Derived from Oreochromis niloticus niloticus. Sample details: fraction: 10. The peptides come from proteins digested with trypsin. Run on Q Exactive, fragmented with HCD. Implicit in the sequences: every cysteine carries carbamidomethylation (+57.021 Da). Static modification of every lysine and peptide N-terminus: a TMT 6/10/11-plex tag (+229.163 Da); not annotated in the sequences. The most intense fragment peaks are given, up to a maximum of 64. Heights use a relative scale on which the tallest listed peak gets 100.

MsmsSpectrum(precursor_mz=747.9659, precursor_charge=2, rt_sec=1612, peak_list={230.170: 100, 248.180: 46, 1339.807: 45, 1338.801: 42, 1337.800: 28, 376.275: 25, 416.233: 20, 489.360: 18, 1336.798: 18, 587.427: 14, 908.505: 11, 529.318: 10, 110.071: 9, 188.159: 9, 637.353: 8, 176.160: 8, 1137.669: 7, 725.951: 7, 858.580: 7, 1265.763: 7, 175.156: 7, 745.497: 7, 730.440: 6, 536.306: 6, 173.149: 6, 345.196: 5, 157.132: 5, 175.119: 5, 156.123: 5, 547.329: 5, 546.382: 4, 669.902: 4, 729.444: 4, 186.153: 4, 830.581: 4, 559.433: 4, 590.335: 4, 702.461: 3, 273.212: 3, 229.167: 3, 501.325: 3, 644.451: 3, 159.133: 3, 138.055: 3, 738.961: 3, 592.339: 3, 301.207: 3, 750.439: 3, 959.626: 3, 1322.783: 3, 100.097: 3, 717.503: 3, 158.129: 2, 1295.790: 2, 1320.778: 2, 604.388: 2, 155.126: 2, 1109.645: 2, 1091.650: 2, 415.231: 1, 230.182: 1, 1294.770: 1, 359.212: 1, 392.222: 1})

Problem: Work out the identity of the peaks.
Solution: 376.275 -> y1 +K, 536.306 -> y2 +C, 637.353 -> y3 +T, 750.439 -> y4 +I, 908.505 -> y6 +GT, 587.427 -> b1 +K, 644.451 -> b2 +G, 745.497 -> b3 +T, 858.580 -> b4 +I, 959.626 -> b5 +T, 559.433 -> a1, 717.503 -> a3, 830.581 -> a4, 738.961 -> precursor-H2O++, 230.170 -> tag ion

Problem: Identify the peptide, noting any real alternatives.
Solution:
  KGTITCK	0.99

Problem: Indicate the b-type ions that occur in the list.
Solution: b1, b2, b3, b4 and b5.

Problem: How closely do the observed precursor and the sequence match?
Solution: The theoretical m/z is 747.9677, which gives an error of -2.4 ppm.

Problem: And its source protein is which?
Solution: Ig-like domain-containing protein (A0A669BN04), residues 177 to 183.

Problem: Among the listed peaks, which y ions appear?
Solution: y1, y2, y3, y4 and y6.